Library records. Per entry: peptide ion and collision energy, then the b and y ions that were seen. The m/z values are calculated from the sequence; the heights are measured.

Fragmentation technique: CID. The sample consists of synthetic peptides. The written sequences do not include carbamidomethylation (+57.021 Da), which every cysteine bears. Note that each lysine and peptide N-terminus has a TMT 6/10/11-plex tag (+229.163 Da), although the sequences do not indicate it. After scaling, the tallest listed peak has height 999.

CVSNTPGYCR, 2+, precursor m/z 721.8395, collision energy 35
* 335.150 / 51 "y(2)"
* 377.171 / 25 "y(6)++"
* 390.201 / 632 "b(1)"
* 477.709 / 38 "y(8)++"
* 489.269 / 367 "b(2)"
* 498.213 / 63 "y(3)"
* 527.243 / 25 "y(9)++"
* 555.234 / 89 "y(4)"
* 576.301 / 278 "b(3)"
* 652.287 / 759 "y(5)"
* 690.344 / 835 "b(4)"
* 753.335 / 177 "y(6)"
* 791.392 / 999 "b(5)"
* 867.378 / 152 "y(7)"
* 945.466 / 114 "b(7)"
* 954.410 / 658 "y(8)"
* 1053.478 / 531 "y(9)"
* 1108.529 / 240 "b(8)"
* 1268.560 / 152 "b(9)"

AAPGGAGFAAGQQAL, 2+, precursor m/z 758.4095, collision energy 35
* 301.207 / 182 "b(1)"
* 331.198 / 91 "y(3)"
* 372.244 / 681 "b(2)"
* 516.278 / 182 "y(5)"
* 526.319 / 45 "b(4)"
* 583.340 / 45 "b(5)"
* 587.315 / 363 "y(6)"
* 654.377 / 272 "b(6)"
* 658.352 / 409 "y(7)"
* 711.399 / 91 "b(7)"
* 858.467 / 454 "b(8)"
* 862.442 / 182 "y(9)"
* 929.504 / 681 "b(9)"
* 933.479 / 45 "y(10)"
* 1000.541 / 636 "b(10)"
* 1057.563 / 91 "b(11)"
* 1144.575 / 999 "y(13)"
* 1185.621 / 272 "b(12)"
* 1215.612 / 136 "y(14)"

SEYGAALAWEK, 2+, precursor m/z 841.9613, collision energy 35
* 317.202 / 110 "b(1)"
* 376.276 / 709 "y(1)"
* 446.245 / 500 "b(2)"
* 505.318 / 559 "y(2)"
* 609.308 / 400 "b(3)"
* 666.330 / 330 "b(4)"
* 683.864 / 10 "y(10)++"
* 691.398 / 949 "y(3)"
* 737.367 / 549 "b(5)"
* 762.435 / 999 "y(4)"
* 808.404 / 799 "b(6)"
* 875.519 / 539 "y(5)"
* 921.488 / 839 "b(7)"
* 946.556 / 539 "y(6)"
* 992.525 / 859 "b(8)"
* 1017.593 / 180 "y(7)"
* 1074.615 / 559 "y(8)"
* 1178.604 / 280 "b(9)"
* 1237.678 / 509 "y(9)"
* 1307.647 / 460 "b(10)"
* 1366.720 / 140 "y(10)"